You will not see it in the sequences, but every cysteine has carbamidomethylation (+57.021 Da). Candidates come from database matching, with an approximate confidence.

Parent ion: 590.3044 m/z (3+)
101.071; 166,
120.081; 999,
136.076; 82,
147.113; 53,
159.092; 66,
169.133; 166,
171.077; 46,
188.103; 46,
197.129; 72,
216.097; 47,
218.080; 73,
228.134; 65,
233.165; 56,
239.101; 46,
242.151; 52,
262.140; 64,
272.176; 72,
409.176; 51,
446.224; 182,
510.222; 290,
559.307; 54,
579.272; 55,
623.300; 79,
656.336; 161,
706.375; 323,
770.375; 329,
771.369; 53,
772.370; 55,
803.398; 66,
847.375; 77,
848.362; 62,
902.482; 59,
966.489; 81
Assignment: WLLNEFPVFITM[+15.9949]DK 99%
PTMs: oxidation on M12; Calculated mass: 1767.8906 Da; Mass error: +0.4 ppm; Matched intensity: 76%; Backbone bonds with an ion: 8 of 13; Protein match: Contactin-1 (Cntn1, P12960); Precursor neutral mass: 1767.891 Da; Residues the ladder does not order: W1-E5, P7-V8
Interpreted peaks: immonium F at 120.081 | y1 at 147.113 | immonium W at 159.092 | internal-PV-CO at 169.133 | internal-PV at 197.129 | internal-LN at 228.134 | y2 at 262.140 | a2 at 272.176 | y3 at 409.176 | y4-CH4SO at 446.224 | y4 at 510.222 | y5-CH4SO at 559.307 | y5 at 623.300 | b5 at 656.336 | y6-CH4SO at 706.375 | y6 at 770.375 | b6 at 803.398 | y8 at 966.489

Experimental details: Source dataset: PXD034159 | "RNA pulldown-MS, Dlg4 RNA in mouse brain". The analysed material came from Mus musculus. Sample conditions: material: brain lysate; extract: RNA pulldown eluate (biotin elution). The proteins underwent trypsin digestion. Data acquired on Q Exactive HF.